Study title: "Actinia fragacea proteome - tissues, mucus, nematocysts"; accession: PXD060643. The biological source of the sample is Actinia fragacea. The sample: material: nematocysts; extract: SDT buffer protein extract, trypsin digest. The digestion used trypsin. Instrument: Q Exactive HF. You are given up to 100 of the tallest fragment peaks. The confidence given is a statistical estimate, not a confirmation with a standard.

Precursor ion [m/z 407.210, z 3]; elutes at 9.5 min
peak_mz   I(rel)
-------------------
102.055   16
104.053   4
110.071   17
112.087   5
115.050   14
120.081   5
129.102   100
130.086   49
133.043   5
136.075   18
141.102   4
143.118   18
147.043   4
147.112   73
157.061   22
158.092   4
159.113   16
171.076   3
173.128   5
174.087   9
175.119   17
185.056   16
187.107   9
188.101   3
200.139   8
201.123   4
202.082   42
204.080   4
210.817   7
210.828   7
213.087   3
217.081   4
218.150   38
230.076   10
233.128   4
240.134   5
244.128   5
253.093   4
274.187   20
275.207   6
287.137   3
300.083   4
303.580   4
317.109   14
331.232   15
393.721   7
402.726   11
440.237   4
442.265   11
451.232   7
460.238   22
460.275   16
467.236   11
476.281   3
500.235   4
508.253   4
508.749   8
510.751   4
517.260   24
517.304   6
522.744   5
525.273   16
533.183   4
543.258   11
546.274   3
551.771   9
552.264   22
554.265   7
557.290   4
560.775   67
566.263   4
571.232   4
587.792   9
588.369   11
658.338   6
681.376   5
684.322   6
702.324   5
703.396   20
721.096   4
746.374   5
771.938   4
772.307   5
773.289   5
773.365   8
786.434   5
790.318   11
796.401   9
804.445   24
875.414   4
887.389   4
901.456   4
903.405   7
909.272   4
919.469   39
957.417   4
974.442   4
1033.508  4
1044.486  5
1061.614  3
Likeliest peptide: VSNDTDKELAK
Probability correct: 99%
Monoisotopic mass: 1218.6092 Da; Intensity explained: 62%; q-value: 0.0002; Neutral mass: 1218.608 Da
Fragment annotation: 102.055 = imm(E), 129.102 = y1-H2O+, 130.086 = y1-NH3+, 147.112 = y1+, 159.113 = a2+, 174.087 = internal SN-CO, 187.107 = b2+, 200.139 = y2-H2O+, 201.123 = y2-NH3+, 202.082 = internal SN, 217.081 = internal DT, 218.150 = y2+, 230.076 = internal ND, 244.128 = internal DK, 317.109 = internal SND, 331.232 = y3+, 393.721 = y7-H2O++, 402.726 = y7++, 442.265 = y4-H2O+, 451.232 = y8-H2O++, 460.238 = y8++, 460.275 = y4+, 508.253 = y9-H2O++, 508.749 = y9-NH3++, 517.260 = y9++, 551.771 = y10-H2O++, 552.264 = y10-NH3++, 560.775 = y10++, 588.369 = y5+, 703.396 = y6+, 786.434 = y7-H2O+, 804.445 = y7+, 901.456 = y8-H2O+, 919.469 = y8+, 1033.508 = y9+